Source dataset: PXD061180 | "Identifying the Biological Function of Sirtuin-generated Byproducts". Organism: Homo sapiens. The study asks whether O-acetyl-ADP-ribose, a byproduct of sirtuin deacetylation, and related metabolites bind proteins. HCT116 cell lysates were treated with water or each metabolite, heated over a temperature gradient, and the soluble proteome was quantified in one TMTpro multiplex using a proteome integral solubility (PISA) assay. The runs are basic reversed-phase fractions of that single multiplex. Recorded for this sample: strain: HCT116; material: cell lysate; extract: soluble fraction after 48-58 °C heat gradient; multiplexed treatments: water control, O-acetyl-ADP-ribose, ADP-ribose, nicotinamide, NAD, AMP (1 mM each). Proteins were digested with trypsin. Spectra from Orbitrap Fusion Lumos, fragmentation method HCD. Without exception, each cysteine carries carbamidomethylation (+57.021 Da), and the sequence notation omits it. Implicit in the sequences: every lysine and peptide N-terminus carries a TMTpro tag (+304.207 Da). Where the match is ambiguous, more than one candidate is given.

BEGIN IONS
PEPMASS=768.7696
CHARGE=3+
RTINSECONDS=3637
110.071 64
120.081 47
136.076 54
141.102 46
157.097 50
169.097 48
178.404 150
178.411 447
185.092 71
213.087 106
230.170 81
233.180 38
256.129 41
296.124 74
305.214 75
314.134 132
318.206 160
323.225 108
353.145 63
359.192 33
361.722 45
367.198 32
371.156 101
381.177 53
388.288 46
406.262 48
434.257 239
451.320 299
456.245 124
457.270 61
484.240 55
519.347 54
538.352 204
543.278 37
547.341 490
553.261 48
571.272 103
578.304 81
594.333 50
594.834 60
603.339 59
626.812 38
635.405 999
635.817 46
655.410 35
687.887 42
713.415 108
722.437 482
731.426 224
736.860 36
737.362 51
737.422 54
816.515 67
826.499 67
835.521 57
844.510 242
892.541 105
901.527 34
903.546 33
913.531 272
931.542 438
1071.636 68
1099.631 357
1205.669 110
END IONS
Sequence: ELPSLSPAPDTGLSPSK [firm]
Chemical formula: C90[13C]14H172N20[15N]4O33; Theoretical neutral mass: 2303.2870 Da; Bonds covered: 12 of 16; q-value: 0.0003; Source protein: Phosphatidylinositol 4-kinase beta (PI4KB, Q9UBF8); Order taken from the database: P3-S4, P7-A8, P9-T11
Ion assignments: 451.32 (y1) | 538.35 (y2) | 635.41 (y3) | 318.21 (y3^2) | 722.44 (y4) | 361.72 (y4^2) | 835.52 (y5) | 892.54 (y6) | 1205.67 (y9) | 603.34 (y9^2) | 434.26 (b1) | 547.34 (b2) | 731.43 (b4) | 844.51 (b5) | 931.54 (b6) | 1099.63 (b8) | 594.33 (y9-18^2) | 713.42 (b4-18) | 826.50 (b5-18) | 913.53 (b6-18) | 406.26 (a1) | 519.35 (a2) | 816.52 (a5) | 903.55 (a6) | 1071.64 (a8) | 141.10 (int(PA-28)) | 157.10 (int(PS-28)) | 169.10 (int(PA)) | 185.09 (int(PS)) | 213.09 (int(PD)) | 256.13 (int(SPA)) | 296.12 (int(PDT-18)) | 314.13 (int(PDT)) | 359.19 (int(TGLS)) | 371.16 (int(PDTG)) | 381.18 (int(PAPD)) | 484.24 (int(PDTGL)) | 571.27 (int(PDTGLS)) | 305.21 (intact tag) | 594.83 (y9-18^2 13C)